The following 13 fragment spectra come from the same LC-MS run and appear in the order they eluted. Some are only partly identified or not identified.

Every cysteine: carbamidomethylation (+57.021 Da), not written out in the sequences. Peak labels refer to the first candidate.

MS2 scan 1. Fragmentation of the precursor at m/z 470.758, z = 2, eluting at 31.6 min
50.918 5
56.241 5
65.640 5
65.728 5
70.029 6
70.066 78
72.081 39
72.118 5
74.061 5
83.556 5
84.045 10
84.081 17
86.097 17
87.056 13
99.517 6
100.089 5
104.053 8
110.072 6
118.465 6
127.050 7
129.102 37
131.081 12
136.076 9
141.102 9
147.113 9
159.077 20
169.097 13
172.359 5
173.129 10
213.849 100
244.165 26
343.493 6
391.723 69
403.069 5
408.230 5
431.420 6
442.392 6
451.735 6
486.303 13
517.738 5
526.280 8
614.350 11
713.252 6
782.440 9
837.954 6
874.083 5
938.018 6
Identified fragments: imm(P) (70.066) | y8(2+) (391.723) | y1-18 (129.102) | y2 (244.165) | b2 (159.077) | imm(K-17) (84.081) | imm(L/I) (86.097) | a2 (131.081) | y6 (614.350) | imm(E-18) (84.045) | y8 (782.440) | y1 (147.113) | imm(T) (74.061)
Peptide call: GTPAEGAIPK, probability 90%
Chemical formula: C41H69N11O14
Bonds covered: 4 of 9
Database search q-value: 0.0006
Taxon: Cryptococcus neoformans

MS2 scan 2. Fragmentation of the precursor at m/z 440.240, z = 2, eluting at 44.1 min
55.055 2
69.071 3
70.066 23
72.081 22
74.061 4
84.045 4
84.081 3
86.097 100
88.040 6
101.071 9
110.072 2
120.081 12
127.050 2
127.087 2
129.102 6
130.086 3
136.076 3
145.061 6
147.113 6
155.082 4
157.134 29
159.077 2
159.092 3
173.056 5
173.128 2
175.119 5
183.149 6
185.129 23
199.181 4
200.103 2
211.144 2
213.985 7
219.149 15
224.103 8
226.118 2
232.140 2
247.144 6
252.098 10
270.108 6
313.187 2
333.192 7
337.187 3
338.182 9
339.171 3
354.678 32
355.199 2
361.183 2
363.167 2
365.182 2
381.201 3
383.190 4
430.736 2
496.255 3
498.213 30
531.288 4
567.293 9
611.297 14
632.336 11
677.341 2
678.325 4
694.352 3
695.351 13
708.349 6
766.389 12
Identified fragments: imm(L/I) (86.097) | a2 (157.134) | b2 (185.129) | y5 (695.351) | y6 (766.389) | y4 (567.293) | imm(Q) (101.071) | y2 (333.192) | y1-18 (129.102) | y1 (147.113) | y5-17 (678.325) | imm(Q-17) (84.045) | imm(W) (159.092) | imm(K-17) (84.081) | y3 (496.255) | imm(Y) (136.076) | y1-17 (130.086) | internal-AQ (200.103) | b3 (313.187) | internal-QAY (363.167)
Peptide call: IAQAYWK, probability 99%
Chemical formula: C43H62N10O10
Bonds covered: 6 of 6
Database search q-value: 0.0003
Taxon: Cryptococcus neoformans
Probable second peptide in the scan: DGPLCYR, 2+, precursor 440.70. Ions: b2 (173.056) | y1 (175.119) | b3 (270.108) | y2 (338.182) | b4 (383.190) | y3 (498.213) | y4 (611.297) | y5 (708.349)

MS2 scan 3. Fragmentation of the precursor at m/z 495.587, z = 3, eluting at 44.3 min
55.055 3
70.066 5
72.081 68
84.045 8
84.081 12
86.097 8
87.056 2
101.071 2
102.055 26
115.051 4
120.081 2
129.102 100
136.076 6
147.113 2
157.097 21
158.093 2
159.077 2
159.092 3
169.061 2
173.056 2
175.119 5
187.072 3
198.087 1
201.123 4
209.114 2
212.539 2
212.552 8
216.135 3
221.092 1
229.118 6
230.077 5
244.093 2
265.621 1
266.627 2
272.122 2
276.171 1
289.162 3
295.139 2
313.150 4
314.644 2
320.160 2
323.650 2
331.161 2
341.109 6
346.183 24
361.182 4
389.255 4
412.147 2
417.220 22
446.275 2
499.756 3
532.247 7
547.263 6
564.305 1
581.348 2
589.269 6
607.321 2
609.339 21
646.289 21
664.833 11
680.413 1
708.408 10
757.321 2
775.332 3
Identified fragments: a2 (129.102) | imm(V) (72.081) | imm(E) (102.055) | b2 (157.097) | imm(K-17) (84.081) | y12(2+) (664.833) | imm(E-18) (84.045) | y4 (547.263) | y1 (175.119) | imm(P) (70.066) | y3 (361.182) | internal-DSK-18 (313.150) | internal-TV (201.123) | y9(2+) (499.756) | internal-GE (187.072) | imm(W) (159.092) | internal-SK (216.135) | internal-DSK (331.161) | y11(2+) (607.321) | internal-GE-28 (159.077) | internal-GE-18 (169.061) | b3 (272.122) | y1-17 (158.093) | y4-17(2+) (265.621)
Peptide call: GVDSKPGPTVWGER, probability 90%
Chemical formula: C65H101N19O21
Bonds covered: 6 of 13
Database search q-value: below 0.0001
Taxon: Cryptococcus neoformans
Probable second peptide in the scan: KFIGYVEGGDAGNR, 3+, precursor 494.92. Ions: b2 (276.171) | y2 (289.162) | y3 (346.183) | b3 (389.255) | y4 (417.220) | b4 (446.275) | y5 (532.247) | y6 (589.269) | b5 (609.339) | y7 (646.289) | b6 (708.408) | y8 (775.332)

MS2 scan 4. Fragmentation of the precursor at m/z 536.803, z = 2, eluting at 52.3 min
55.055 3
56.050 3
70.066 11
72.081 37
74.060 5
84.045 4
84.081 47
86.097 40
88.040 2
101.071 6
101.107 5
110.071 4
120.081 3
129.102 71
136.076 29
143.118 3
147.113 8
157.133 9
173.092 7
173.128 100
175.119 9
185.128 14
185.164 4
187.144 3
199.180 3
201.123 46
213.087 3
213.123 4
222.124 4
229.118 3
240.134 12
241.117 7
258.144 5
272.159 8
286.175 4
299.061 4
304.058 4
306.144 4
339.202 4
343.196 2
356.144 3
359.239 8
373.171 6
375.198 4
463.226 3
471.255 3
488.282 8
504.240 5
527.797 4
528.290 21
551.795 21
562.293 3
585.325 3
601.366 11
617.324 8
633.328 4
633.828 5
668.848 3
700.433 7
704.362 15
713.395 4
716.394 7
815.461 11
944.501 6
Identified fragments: imm(K-17) (84.081) | imm(L/I) (86.097) | imm(V) (72.081) | precursor-17(2+) (528.290) | b2-18 (240.134) | y5 (601.366) | y7 (815.461) | y1 (175.119) | y3 (359.239) | y4 (488.282) | y6 (700.433) | b2-17 (241.117) | b3 (373.171) | y8 (944.501) | b2 (258.144) | a1 (101.107) | imm(E-18) (84.045) | precursor-18(2+) (527.797) | b3-17 (356.144) | y4-17 (471.255) | b5 (585.325) | imm(D) (88.040)
Peptide call: KEDVLEALR, probability 99%
Chemical formula: C46H81N13O16
Bonds covered: 7 of 8
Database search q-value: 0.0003
Taxon: Cryptococcus neoformans
Probable second peptide in the scan: TVAAYPDISKVSNSR, 3+, precursor 536.62. Ions: b2 (201.123) | b3 (272.159) | b4 (343.196) | y4 (463.226) | y5 (562.293)

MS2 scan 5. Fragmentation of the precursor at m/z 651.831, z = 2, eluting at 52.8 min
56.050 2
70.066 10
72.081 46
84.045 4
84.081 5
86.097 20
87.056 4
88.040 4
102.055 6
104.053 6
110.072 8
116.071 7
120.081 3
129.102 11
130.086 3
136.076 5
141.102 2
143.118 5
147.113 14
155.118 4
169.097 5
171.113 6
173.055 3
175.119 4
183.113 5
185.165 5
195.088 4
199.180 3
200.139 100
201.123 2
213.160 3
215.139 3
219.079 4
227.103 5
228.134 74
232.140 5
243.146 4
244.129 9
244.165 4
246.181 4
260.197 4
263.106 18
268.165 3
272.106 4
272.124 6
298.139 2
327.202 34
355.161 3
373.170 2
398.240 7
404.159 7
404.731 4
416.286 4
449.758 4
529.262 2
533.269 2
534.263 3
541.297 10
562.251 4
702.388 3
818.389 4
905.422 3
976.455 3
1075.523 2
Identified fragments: a2 (200.139) | b2 (228.134) | imm(V) (72.081) | b3 (327.202) | imm(L/I) (86.097) | y1 (147.113) | y1-18 (129.102) | b4 (398.240) | internal-VA (171.113) | internal-DGV (272.124) | internal-VA-28 (143.118) | internal-IV-28 (185.165) | imm(K-17) (84.081) | y4 (416.286) | imm(D) (88.040) | y2 (260.197) | y8 (818.389) | a1 (87.056) | y9 (905.422) | internal-GD (173.055) | y10 (976.455) | y1-17 (130.086) | internal-IV (213.160) | y11 (1075.523) | y11-18(2+) (529.262)
Peptide call: NIVASGDDDGVIK, probability 99%
Chemical formula: C54H91N15O22
Bonds covered: 7 of 12
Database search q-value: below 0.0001
Taxon: Cryptococcus neoformans

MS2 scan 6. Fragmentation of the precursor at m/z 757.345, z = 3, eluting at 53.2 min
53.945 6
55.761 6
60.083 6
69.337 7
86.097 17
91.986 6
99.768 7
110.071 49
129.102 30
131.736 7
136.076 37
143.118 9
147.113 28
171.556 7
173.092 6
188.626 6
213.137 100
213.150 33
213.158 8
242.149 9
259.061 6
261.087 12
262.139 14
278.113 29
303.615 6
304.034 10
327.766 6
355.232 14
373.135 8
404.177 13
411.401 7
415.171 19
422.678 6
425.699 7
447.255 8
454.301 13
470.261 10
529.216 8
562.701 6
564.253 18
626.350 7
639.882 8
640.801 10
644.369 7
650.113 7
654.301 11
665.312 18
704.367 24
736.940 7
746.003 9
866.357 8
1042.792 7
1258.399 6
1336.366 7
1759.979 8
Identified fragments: imm(H) (110.071) | imm(Y) (136.076) | y1-18 (129.102) | b2 (278.113) | y1 (147.113) | b3 (415.171) | b9(2+) (564.253) | imm(L/I) (86.097) | y2 (262.139) | b2-17 (261.087) | y11(2+) (640.801) | internal-GEEG (373.135) | y4 (447.255) | b4 (529.216)
Peptide call: YNHNANIYHFSFGEEGKDK, probability 90%
Chemical formula: C102H140N28O32
Bonds covered: 8 of 18
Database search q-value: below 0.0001
Taxon: Cryptococcus neoformans

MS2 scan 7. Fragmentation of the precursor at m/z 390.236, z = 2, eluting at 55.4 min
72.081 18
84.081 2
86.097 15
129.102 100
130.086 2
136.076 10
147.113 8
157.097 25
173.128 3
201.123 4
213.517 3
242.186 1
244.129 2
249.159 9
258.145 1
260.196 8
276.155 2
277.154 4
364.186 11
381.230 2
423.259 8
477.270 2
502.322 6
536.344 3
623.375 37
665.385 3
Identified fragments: a2 (129.102) | y5 (623.375) | b2 (157.097) | imm(V) (72.081) | imm(L/I) (86.097) | internal-SLY (364.186) | imm(Y) (136.076) | internal-LY-28 (249.159) | y3 (423.259) | y1 (147.113) | y2 (260.196) | internal-LY (277.154) | internal-SL (201.123) | internal-SL-28 (173.128) | y4 (536.344) | y1-17 (130.086) | precursor-18(2+) (381.230) | imm(K-17) (84.081) | b3 (244.129) | internal-SLYL (477.270) | y2-18 (242.186)
Peptide call: GVSLYLK, probability 99%
Chemical formula: C37H62N8O10
Bonds covered: 5 of 6
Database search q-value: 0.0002
Taxon: Cryptococcus neoformans

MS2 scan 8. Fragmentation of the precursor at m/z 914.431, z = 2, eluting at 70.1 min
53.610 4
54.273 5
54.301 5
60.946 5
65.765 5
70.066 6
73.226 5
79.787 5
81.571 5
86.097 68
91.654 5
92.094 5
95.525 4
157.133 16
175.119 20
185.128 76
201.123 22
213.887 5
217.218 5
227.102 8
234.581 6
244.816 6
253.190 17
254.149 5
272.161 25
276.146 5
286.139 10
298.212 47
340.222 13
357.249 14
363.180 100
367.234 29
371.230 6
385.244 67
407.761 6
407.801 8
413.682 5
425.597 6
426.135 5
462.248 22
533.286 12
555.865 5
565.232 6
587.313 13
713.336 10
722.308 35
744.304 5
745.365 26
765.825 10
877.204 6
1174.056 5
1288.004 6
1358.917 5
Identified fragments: y3 (363.180) | b2 (185.128) | imm(L/I) (86.097) | b4 (385.244) | b3 (298.212) | y13(2+) (722.308) | b4-18 (367.234) | y7 (745.365) | internal-ALS (272.161) | internal-LS (201.123) | y4 (462.248) | y1 (175.119) | a2 (157.133) | a4 (357.249) | y5 (533.286) | y14(2+) (765.825) | internal-DAV (286.139) | internal-PE (227.102) | imm(P) (70.066) | internal-ALS-18 (254.149)
Peptide call: IALSPEEDNNPDAVGMR, probability 99%
Chemical formula: C75H122N22O29S
Bonds covered: 8 of 16
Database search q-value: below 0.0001
Taxon: Cryptococcus neoformans

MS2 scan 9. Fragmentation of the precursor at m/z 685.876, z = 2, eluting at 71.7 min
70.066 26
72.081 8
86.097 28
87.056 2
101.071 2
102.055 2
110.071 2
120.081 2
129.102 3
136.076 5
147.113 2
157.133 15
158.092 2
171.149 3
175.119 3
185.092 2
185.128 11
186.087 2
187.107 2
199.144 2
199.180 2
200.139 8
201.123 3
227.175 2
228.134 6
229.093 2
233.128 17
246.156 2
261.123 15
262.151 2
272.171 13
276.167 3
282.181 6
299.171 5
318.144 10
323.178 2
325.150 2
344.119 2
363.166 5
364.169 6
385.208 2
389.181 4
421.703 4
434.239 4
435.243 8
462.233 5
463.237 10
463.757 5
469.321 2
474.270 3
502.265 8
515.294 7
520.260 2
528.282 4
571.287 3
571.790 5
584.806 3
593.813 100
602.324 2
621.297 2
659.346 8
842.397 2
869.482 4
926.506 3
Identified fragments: y12(2+) (593.813) | imm(L/I) (86.097) | imm(P) (70.066) | internal-PY-28 (233.128) | internal-PY (261.123) | a2 (157.133) | b2 (185.128) | internal-PYG (318.144) | b5 (502.265) | imm(V) (72.081) | y7 (659.346) | y9(2+) (435.243) | y5 (515.294) | b3 (282.181) | imm(Y) (136.076) | y10(2+) (463.757) | y9 (869.482) | internal-PYGPI (528.282) | y10 (926.506) | a5 (474.270) | y12-18(2+) (584.806) | y1 (175.119) | y2 (262.151) | y6 (602.324) | internal-SP (185.092) | internal-VS (187.107) | y1-17 (158.092)
Peptide call: ALPYGPIGSPGVSR, probability 99%
Chemical formula: C62H99N17O18
Bonds covered: 9 of 13
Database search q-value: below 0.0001
Taxon: Cryptococcus neoformans

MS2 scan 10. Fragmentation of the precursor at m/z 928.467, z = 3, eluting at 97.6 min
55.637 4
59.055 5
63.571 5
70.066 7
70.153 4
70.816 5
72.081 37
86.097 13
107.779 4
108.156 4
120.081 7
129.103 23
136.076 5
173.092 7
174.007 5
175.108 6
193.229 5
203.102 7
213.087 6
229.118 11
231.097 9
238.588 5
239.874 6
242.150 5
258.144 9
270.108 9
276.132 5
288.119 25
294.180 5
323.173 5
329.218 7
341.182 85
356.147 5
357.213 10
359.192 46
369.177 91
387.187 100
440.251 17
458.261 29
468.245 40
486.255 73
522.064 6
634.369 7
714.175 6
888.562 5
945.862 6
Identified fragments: b4 (387.187) | b4-18 (369.177) | b5 (486.255) | a4 (359.192) | b5-18 (468.245) | imm(V) (72.081) | a5 (458.261) | b3 (288.119) | y1-18 (129.103) | imm(L/I) (86.097) | internal-TGVV (357.213) | b3-18 (270.108) | b2 (231.097) | internal-TGV (258.144) | a2 (203.102) | imm(F) (120.081) | imm(P) (70.066) | b2-18 (213.087) | y2 (294.180) | internal-QI (242.150)
Peptide call: ETGVVPTM[Oxidation]NQIECHPSLIQPELFK, probability 60%; alternatively none of these, probability 40%

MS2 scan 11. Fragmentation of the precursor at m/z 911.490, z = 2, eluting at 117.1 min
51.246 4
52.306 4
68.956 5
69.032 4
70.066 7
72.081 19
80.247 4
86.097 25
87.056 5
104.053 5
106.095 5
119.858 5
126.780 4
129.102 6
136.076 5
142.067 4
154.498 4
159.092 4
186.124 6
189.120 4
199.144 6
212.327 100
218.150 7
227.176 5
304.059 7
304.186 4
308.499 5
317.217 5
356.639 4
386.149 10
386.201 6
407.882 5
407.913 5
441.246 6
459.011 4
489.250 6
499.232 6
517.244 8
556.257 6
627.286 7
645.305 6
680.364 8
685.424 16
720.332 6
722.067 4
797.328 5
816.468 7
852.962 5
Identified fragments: imm(L/I) (86.097) | imm(V) (72.081) | y7 (685.424) | b5-18 (386.149) | b6 (517.244) | imm(P) (70.066) | y2 (218.150) | y8 (816.468) | b8-18 (627.286) | y1-18 (129.102) | a6 (489.250) | b7-18 (556.257) | b8 (645.305) | b6-18 (499.232) | imm(M) (104.053) | y3 (317.217) | imm(Y) (136.076)
Peptide call: SAMGGLGAYVVMPASIVAK, probability 90%
Chemical formula: C81H136N20O23S2
Bonds covered: 6 of 18
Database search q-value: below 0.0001
Taxon: Cryptococcus neoformans

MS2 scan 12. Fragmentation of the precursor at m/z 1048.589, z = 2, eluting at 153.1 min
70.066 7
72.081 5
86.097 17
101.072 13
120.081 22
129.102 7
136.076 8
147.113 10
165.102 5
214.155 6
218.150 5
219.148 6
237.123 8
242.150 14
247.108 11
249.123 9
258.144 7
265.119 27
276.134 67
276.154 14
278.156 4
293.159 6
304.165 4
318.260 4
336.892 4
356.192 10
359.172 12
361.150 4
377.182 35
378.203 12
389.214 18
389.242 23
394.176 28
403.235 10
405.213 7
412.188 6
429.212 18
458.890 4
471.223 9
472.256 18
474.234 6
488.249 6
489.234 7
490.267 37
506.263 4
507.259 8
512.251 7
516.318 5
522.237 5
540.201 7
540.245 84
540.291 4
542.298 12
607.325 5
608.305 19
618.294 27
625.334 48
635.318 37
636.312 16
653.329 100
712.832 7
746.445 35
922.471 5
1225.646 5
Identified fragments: b5 (653.329) | b4 (540.245) | internal-FQ (276.134) | a5 (625.334) | b5-18 (635.318) | internal-TFQL (490.267) | y6 (746.445) | internal-TFQ (377.182) | b3-18 (394.176) | b2 (265.119) | y3 (389.242) | imm(F) (120.081) | imm(L/I) (86.097) | internal-QL (242.150) | y2 (276.154) | imm(Q) (101.072) | internal-TFQ-18 (359.172) | b2-18 (247.108) | y1 (147.113) | internal-TF (249.123) | imm(Y) (136.076) | a2 (237.123) | a4 (512.251) | y2-18 (258.144) | y1-18 (129.102) | imm(P) (70.066) | internal-QL-28 (214.155) | b3 (412.188) | b8 (922.471) | b4-18 (522.237)
Peptide call: YTFQLPATTTLLPFIIEK, probability 99%
Chemical formula: C102H158N20O27
Bonds covered: 9 of 17
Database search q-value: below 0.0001
Taxon: Cryptococcus neoformans

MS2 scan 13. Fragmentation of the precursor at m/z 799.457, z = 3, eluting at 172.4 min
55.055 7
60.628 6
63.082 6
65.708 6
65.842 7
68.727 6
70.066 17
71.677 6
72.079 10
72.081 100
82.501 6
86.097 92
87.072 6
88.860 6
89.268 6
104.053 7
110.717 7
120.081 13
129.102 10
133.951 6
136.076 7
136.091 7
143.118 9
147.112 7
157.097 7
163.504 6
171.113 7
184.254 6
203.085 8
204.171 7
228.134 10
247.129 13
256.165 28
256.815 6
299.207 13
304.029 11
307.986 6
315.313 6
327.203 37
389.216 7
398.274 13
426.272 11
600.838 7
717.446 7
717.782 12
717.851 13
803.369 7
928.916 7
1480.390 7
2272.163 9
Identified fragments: imm(V) (72.081) | imm(L/I) (86.097) | b4 (327.203) | b3 (256.165) | a5 (398.274) | a4 (299.207) | b5 (426.272) | a2 (129.102) | internal-GVA (228.134) | internal-VA-28 (143.118) | b2 (157.097) | y1 (147.112) | internal-VA (171.113) | imm(Y) (136.076)
Peptide call: VGVAVTDVLTGHYAQSGILAALLK, probability 60%; alternatively none of these, probability 40%

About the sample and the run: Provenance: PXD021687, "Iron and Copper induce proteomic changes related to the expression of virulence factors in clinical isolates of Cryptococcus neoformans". Sample origin: Cryptococcus neoformans VNI. Sample conditions: strain: clinical isolate 2807 (VNI); material: cytoplasmic protein extract of yeast cells; medium: minimal medium. Proteolytic enzyme: trypsin. Analysis was carried out on Q Exactive HF.